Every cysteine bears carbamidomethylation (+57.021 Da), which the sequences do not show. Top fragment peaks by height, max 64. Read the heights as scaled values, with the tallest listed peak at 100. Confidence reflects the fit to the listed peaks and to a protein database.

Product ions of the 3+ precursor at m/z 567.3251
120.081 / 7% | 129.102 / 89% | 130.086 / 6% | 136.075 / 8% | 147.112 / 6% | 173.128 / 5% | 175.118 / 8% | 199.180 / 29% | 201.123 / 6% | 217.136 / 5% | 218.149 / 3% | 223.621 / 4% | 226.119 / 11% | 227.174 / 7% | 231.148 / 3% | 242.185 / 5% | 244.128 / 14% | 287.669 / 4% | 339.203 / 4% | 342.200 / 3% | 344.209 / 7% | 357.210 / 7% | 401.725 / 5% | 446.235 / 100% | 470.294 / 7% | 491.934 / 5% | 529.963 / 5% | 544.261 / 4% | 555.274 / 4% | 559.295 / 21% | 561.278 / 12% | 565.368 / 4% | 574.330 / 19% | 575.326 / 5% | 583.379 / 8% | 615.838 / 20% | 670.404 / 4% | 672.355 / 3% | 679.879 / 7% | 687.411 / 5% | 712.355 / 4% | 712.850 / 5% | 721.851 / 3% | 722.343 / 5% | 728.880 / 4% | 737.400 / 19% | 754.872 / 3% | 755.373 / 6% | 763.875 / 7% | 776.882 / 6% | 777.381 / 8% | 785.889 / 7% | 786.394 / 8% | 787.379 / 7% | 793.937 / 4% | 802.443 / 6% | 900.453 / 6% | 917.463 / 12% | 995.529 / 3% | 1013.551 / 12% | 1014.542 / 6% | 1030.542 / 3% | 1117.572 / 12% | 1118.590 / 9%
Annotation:
446.24  y4
199.18  a2
559.30  y10++
615.84  y11++
574.33  y5
737.40  y13++
244.13  int. DK
1117.57  y10
1013.55  b9
917.46  y8
583.38  b5
175.12  y1
344.21  y6++
357.21  int. LDK
227.17  b2
470.29  b4
679.88  y12++
201.12  int. IS
900.45  y8-NH3
802.44  y7
687.41  y6
491.93  y13+++
401.73  y7++
173.13  int. IS-CO
242.19  int. KI
287.67  y5++
670.40  b6
223.62  y4++
793.94  y14++
728.88  y13-NH3++
565.37  b5-H2O
1030.54  y9
995.53  b9-H2O
342.20  b3
Call: LLDKISLDDIKPSSR - 0.99
Precursor error: +1.1 ppm | Matched intensity: 60% | Bond coverage: 12 of 14 | Measured neutral mass: 1698.953 Da

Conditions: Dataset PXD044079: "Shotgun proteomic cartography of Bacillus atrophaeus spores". The sample was sourced from Bacillus atrophaeus ATCC 9372. Sample details: strain: ATCC 9372; material: spores; extract: SDS-PAGE single band, trypsin digest. The peptides result from digestion with trypsin. Instrument: Q Exactive HF.